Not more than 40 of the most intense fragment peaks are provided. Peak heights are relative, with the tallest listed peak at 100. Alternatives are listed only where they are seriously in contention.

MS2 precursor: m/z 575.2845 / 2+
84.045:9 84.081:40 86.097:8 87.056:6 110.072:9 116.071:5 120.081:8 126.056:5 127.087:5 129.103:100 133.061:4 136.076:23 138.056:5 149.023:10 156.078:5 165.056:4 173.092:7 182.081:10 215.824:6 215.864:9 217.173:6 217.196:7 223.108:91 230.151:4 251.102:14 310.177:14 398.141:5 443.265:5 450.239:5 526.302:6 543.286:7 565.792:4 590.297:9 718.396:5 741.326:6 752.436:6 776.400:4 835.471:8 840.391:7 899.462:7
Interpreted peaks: 223.108 a2, 84.081 K-17 immonium, 136.076 Y immonium, 251.102 b2, 310.177 y2, 182.081 y1, 835.471 y7-64, 899.462 y7, 840.391 b7, 543.286 parent-64^2, 87.056 N immonium, 752.436 y6, 741.326 b6, 443.265 internal TKNV, 450.239 y7^2, 398.141 b3, 776.400 b7-64
What it could be: {"SYM[+15.9949]TKNVKY": "almost certain"}
Modified residues: oxidation on M3; Formula: C51H80N12O16S; Monoisotopic mass: 1148.5536 Da; Error: +0.7 ppm; Matched intensity: 52%; Cleavages seen: 5 of 8; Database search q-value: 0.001; Protein: Uncharacterized protein (HERILL_LOCUS7955, A0A7R8UQI8); Species: Hermetia illucens; Neutral mass: 1148.554 Da; Order not fixed by the main ion series: S1-Y2, T4-N6

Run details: Species: Hermetia illucens. The study looks for antimicrobial peptides that black soldier fly larvae make when challenged with the sulfate-reducing bacterium Desulfovibrio vulgaris. Fifth-instar larvae injected with D. vulgaris were compared with untreated control larvae by peptidomics, and upregulated peptides were screened as antimicrobial candidates. The sample: material: whole larvae; time: fifth-instar larvae, 24 h after challenge; treatment: untreated control; extract: 8 M urea lysate, ultrafiltration filtrate (peptides). Note that the peptides were measured with no protease digestion. Acquisition: HCD on Q Exactive HF-X.